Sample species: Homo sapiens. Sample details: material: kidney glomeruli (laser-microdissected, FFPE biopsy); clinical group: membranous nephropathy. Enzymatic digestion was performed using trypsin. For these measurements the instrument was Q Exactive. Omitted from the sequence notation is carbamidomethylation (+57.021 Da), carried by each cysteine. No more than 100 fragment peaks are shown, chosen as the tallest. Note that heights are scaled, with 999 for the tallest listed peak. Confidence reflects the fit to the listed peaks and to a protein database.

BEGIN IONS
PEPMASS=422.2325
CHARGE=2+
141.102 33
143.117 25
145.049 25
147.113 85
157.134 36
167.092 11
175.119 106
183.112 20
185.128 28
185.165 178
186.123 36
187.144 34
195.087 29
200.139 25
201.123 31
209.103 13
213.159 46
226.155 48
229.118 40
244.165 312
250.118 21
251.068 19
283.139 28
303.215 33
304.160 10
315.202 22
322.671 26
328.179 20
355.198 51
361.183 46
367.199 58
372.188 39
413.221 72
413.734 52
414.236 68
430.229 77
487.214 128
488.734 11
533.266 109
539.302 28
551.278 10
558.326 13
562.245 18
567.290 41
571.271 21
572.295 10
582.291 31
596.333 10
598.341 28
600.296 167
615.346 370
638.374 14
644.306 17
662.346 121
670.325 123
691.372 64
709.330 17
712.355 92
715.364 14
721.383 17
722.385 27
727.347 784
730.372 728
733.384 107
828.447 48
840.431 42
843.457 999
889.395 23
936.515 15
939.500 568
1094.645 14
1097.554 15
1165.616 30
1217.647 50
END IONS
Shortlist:
1. LDGKGEPK (99%)
Calculated monoisotopic mass: 842.4498 Da; Bond coverage: 6 of 7; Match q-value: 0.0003; Source protein: Ras GTPase-activating-like protein IQGAP2 (IQGAP2, Q13576); Taxon: Homo sapiens; Neutral mass: 842.450 Da; Order not fixed by the main ion series: G5-E6
Assigned peaks: 147.113 [y1], 201.123 [a2], 226.155 [y2-H2O], 229.118 [b2], 244.165 [y2], 355.198 [y3-H2O], 372.188 [int GKGE], 414.236 [b4], 430.229 [y4], 558.326 [y5], 582.291 [b6-H2O], 600.296 [b6], 615.346 [y6], 712.355 [y7-H2O], 730.372 [y7], 843.457 [precursor]